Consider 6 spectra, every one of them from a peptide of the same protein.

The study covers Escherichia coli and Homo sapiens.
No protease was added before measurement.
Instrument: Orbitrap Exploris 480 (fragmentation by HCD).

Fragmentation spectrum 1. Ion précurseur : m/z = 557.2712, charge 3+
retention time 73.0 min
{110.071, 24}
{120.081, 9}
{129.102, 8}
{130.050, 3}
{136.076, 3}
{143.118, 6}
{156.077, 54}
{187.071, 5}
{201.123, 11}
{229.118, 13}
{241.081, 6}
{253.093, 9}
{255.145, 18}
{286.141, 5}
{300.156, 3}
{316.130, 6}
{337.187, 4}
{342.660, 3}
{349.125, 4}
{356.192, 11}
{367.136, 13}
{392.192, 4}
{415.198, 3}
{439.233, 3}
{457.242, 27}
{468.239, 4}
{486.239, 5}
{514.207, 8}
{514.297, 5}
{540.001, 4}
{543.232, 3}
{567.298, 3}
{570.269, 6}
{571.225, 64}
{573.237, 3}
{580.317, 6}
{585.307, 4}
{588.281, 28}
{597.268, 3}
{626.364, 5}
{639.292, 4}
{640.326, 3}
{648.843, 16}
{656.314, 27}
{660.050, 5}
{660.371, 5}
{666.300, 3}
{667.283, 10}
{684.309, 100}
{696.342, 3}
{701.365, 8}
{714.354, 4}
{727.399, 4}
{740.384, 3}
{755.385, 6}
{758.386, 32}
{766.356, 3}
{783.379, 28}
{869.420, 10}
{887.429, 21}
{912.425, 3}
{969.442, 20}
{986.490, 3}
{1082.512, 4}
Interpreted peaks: 110.071: H immonium | 120.081: F immonium | 156.077: y1 | 187.071: EG internal | 201.123: TV internal | 229.118: VE internal | 253.093: b2 | 255.145: y2 | 286.141: VEG internal | 300.156: EGL internal | 342.660: b6(2+) | 349.125: b3-18 | 356.192: y3 | 367.136: b3 | 392.192: b7(2+) | 439.233: y4-18 | 457.242: y4 | 514.207: b4 | 543.232: a5 | 570.269: y5-18 | 571.225: b5 | 588.281: y5 | 656.314: a6 | 666.300: b6-18 | 667.283: b6-17 | 684.309: b6 | 701.365: y6 | 755.385: a7 | 758.386: y7 | 766.356: b7-17 | 783.379: b7 | 869.420: y8-18 | 887.429: y8 | 912.425: b8 | 969.442: b9 | 986.490: y9
Best candidate: HDNFGIVEGLMTTVH
Reliability: high, 99%

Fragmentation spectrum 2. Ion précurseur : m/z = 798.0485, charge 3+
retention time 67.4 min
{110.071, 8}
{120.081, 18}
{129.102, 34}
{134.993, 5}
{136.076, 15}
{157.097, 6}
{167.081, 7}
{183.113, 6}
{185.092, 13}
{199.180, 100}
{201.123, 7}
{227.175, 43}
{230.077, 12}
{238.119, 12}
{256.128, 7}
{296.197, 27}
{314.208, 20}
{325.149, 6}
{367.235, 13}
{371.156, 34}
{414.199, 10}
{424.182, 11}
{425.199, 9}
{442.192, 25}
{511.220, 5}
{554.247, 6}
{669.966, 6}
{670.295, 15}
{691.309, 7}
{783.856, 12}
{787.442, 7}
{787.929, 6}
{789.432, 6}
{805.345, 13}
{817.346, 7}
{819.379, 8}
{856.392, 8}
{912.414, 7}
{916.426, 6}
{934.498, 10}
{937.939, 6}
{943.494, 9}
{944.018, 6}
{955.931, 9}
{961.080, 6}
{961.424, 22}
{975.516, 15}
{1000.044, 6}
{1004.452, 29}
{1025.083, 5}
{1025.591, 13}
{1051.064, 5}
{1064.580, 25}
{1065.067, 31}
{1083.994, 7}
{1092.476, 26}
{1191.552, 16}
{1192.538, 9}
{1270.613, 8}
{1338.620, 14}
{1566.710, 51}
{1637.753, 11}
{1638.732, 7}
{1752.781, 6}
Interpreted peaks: 110.071: H immonium | 120.081: F immonium | 129.102: GV-28 internal | 136.076: Y immonium | 157.097: GV internal | 167.081: PS-18 internal | 183.113: IS-18 internal | 185.092: PS internal | 199.180: a2 | 201.123: IS internal | 227.175: b2 | 238.119: SAP-18 internal | 256.128: SAP internal | 296.197: b3-18 | 314.208: b3 | 367.235: b4-18 | 371.156: PSAD internal | 425.199: y3 | 442.192: PSADA internal | 554.247: y4 | 691.309: y5 | 783.856: y13(2+) | 805.345: y6 | 819.379: y14(2+) | 912.414: y16(2+) | 955.931: y17(2+) | 961.424: y8 | 1004.452: y18(2+) | 1092.476: y9 | 1191.552: y10 | 1338.620: y11 | 1566.710: y13 | 1637.753: y14 | 1752.781: y15
Best candidate: IISAPSADAPMFVMGVNHEKYD
Reliability: high, 99%

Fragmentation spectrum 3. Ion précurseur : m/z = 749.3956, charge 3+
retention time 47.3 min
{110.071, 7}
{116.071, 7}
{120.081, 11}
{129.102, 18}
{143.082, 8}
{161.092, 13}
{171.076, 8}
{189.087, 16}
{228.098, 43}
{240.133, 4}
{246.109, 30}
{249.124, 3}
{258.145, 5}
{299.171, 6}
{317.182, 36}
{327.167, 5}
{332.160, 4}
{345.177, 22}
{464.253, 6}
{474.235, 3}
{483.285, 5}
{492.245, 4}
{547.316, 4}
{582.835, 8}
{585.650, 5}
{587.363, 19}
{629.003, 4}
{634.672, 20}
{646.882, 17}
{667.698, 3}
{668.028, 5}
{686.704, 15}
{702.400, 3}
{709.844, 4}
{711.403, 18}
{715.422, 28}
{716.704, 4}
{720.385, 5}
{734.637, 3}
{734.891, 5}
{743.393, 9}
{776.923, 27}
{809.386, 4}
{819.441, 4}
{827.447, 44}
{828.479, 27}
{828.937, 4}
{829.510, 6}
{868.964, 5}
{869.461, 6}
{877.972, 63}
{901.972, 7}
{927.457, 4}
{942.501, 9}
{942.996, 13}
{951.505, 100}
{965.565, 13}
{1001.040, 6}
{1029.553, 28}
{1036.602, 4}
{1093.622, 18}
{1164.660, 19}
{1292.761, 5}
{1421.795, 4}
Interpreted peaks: 110.071: H immonium | 120.081: F immonium | 161.092: a2 | 171.076: b2-18 | 189.087: b2 | 228.098: b3-18 | 240.133: EK-18 internal | 246.109: b3 | 249.124: FT internal | 258.145: EK internal | 299.171: LQG internal | 317.182: a4 | 327.167: b4-18 | 345.177: b4 | 464.253: a5 | 474.235: b5-18 | 483.285: y9(2+) | 492.245: b5 | 547.316: y11(2+) | 582.835: y12(2+) | 587.363: y6 | 646.882: y13(2+) | 667.698: y19(3+) | 668.028: y19(3+) iso1 | 686.704: y20(3+) | 702.400: y14-18(2+) | 709.844: b14(2+) | 711.403: y14(2+) | 715.422: y7 | 720.385: y21(3+) | 743.393: prec-18(3+) | 776.923: y15(2+) | 827.447: y16(2+) | 868.964: y17-18(2+) | 869.461: y17-17(2+) | 877.972: y17(2+) | 942.501: y18-18(2+) | 942.996: y18-17(2+) | 951.505: y18(2+) | 965.565: y9 | 1001.040: y19(2+) | 1029.553: y20(2+) | 1036.602: y10 | 1093.622: y11 | 1164.660: y12 | 1292.761: y13 | 1421.795: y14
Best candidate: STGVFTTMEKAGAHLQGGAKRV
Reliability: high, 99%

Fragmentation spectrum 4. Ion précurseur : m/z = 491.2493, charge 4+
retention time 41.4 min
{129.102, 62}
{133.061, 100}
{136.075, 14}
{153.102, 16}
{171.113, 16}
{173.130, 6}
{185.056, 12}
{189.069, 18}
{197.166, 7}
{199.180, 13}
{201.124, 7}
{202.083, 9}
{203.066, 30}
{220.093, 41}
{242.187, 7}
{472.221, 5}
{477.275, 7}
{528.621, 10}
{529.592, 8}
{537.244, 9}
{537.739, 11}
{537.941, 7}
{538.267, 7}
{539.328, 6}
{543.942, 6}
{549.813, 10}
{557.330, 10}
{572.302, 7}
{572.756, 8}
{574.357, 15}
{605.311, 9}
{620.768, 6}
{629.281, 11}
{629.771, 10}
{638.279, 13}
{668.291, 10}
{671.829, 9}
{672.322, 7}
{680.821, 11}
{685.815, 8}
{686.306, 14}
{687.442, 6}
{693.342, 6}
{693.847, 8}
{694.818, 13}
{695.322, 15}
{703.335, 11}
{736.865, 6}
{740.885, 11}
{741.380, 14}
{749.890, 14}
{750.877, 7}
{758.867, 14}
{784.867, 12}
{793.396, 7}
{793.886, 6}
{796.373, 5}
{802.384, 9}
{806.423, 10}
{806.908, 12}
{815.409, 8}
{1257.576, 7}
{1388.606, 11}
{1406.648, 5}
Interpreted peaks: 133.061: y1 | 136.075: Y immonium | 173.130: SL-28 internal | 189.069: b2 | 201.124: SL internal | 202.083: y2-18 | 203.066: y2-17 | 220.093: y2 | 242.187: LK internal | 537.739: b9(2+) | 543.942: b14(3+) | 557.330: y5-17 | 574.357: y5 | 629.771: b11-17(2+) | 638.279: b11(2+) | 668.291: b6 | 685.815: b12-18(2+) | 686.306: b12-17(2+) | 687.442: y6 | 694.818: b12(2+) | 695.322: b12(2+) iso1 | 758.867: b13(2+) | 796.373: b7 | 815.409: b14(2+)
Best candidate: MGVNHEKYDNSLKIISN
Reliability: high, 99%

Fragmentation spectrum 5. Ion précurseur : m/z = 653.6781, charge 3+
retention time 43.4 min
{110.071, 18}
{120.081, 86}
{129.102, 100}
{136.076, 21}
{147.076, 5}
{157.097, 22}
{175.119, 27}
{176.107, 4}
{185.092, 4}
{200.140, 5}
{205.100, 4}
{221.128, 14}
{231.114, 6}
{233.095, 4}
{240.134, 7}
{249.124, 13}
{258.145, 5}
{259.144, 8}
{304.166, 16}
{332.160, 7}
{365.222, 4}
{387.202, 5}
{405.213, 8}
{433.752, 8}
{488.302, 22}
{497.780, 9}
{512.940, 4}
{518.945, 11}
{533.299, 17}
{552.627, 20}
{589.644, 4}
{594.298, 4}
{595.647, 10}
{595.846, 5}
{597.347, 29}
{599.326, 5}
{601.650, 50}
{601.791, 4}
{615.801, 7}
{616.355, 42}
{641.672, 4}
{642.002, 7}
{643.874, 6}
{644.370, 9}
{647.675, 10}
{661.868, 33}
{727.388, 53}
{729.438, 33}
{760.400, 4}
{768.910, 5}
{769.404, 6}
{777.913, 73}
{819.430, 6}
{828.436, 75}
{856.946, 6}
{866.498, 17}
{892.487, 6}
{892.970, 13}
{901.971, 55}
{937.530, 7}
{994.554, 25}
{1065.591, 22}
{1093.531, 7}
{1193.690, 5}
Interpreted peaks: 110.071: H immonium | 120.081: F immonium | 129.102: a2 | 157.097: b2 | 175.119: y1 | 200.140: KA internal | 205.100: TM-28 internal | 221.128: FT-28 internal | 231.114: FT-18 internal | 233.095: TM internal | 240.134: EK-18 internal | 249.124: FT internal | 258.145: EK internal | 304.166: b3 | 365.222: y7(2+) | 387.202: b4-18 | 405.213: b4 | 433.752: y8(2+) | 497.780: y10(2+) | 533.299: y11(2+) | 552.627: y16(3+) | 597.347: y12(2+) | 599.326: y6-17 | 601.650: y17(3+) | 615.801: b12(2+) | 616.355: y6 | 647.675: prec-18(3+) | 661.868: y13(2+) | 727.388: y14(2+) | 729.438: y7 | 768.910: y15-18(2+) | 769.404: y15-17(2+) | 777.913: y15(2+) | 819.430: y16-18(2+) | 828.436: y16(2+) | 866.498: y8 | 901.971: y17(2+) | 937.530: y9 | 994.554: y10 | 1065.591: y11 | 1093.531: b11 | 1193.690: y12
Best candidate: GVFTTMEKAGAHLQGGAKR
Reliability: high, 99%

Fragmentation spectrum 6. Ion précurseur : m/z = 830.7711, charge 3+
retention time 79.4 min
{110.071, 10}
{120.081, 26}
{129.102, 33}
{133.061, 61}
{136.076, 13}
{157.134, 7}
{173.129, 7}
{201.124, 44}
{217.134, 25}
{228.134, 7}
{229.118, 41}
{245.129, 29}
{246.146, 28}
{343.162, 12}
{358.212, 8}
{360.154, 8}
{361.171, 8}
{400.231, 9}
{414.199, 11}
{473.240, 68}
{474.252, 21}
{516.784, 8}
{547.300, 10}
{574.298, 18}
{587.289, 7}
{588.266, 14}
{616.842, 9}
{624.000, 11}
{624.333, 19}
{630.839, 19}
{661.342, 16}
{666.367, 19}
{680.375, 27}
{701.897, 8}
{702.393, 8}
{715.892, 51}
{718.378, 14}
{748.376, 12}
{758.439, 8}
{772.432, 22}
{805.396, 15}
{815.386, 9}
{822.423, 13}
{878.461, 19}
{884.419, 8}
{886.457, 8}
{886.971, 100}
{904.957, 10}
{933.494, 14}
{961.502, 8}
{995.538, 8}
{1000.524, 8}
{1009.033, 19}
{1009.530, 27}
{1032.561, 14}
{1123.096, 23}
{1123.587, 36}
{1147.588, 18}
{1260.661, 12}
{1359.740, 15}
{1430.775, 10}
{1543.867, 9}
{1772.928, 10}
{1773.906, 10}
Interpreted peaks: 120.081: F immonium | 133.061: y1 | 217.134: PF-28 internal | 228.134: y2-18 | 229.118: y2-17 | 245.129: PF internal | 246.146: y2 | 343.162: y3-18 | 358.212: PFI internal | 360.154: DPF internal | 361.171: y3 | 400.231: b4 | 414.199: AIND internal | 473.240: DPFI internal | 474.252: y4 | 516.784: b10(2+) | 547.300: b5 | 574.298: b11(2+) | 630.839: b12(2+) | 661.342: b6 | 680.375: b13(2+) | 715.892: b14(2+) | 718.378: y6 | 748.376: b7 | 772.432: b15(2+) | 805.396: b8 | 878.461: b17-17(2+) | 886.971: b17(2+) | 933.494: b9 | 1000.524: b19-17(2+) | 1009.033: b19(2+) | 1009.530: b19(2+) iso1 | 1032.561: b10 | 1123.096: b21(2+) | 1147.588: b11 | 1260.661: b12 | 1359.740: b13 | 1430.775: b14 | 1543.867: b15 | 1772.928: b17
Best candidate: TRAAFNSGKVDIVAINDPFIDLN
Reliability: high, 99%

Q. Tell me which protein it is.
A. Glyceraldehyde-3-phosphate dehydrogenase (GAPDH, P04406, Homo sapiens).

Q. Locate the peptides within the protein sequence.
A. TRAAFNSGKVDIVAINDPFIDLN (19-41), STGVFTTMEKAGAHLQGGAKRV (98-119), GVFTTMEKAGAHLQGGAKR (100-118), IISAPSADAPMFVMGVNHEKYD (120-141), MGVNHEKYDNSLKIISN (133-149), HDNFGIVEGLMTTVH (165-179).

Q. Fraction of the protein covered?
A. The sequence coverage is 90 of 335 residues, equal to 27%.